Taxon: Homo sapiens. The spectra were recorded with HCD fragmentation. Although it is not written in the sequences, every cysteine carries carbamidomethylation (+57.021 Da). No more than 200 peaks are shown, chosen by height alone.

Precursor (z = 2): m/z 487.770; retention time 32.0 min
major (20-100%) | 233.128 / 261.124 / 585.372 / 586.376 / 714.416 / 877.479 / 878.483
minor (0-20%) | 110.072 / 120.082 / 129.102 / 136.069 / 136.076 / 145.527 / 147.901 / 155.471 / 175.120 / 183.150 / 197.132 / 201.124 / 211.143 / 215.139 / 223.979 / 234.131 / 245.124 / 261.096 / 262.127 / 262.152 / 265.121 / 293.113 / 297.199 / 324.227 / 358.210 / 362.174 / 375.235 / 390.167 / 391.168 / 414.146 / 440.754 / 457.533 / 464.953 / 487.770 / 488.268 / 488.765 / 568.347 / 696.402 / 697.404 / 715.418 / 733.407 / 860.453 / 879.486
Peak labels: 175.120 y1; 262.152 y2; 375.235 y3; 585.372 y5; 714.416 y6; 877.479 y7; 261.124 b2; 390.167 b3; 245.124 y2-NH3; 358.210 y3-NH3; 568.347 y5-NH3; 696.402 y6-H2O; 860.453 y7-NH3; 233.128 a2; 362.174 a3; 487.770 precursor²⁺; 183.150 internal PL-CO; 201.124 internal LS; 211.143 internal PL; 265.121 internal YE-CO; 293.113 internal YE; 324.227 internal PLL; 136.076 immonium Y; 234.131 a2+i; 262.127 b2+i; 391.168 b3+i; 488.268 precursor²⁺+i; 488.765 precursor²⁺+2i; 586.376 y5+i; 697.404 y6-H2O+i; 715.418 y6+i; 878.483 y7+i; 879.486 y7+2i
Ranked matches:
1) PYEPLLSR - almost certain
Modified residues: none | Molecular formula: C45H71N11O13 | Theoretical neutral mass: 973.5233 Da | Organism: Homo sapiens | Order not shown by the fragments: P4-L5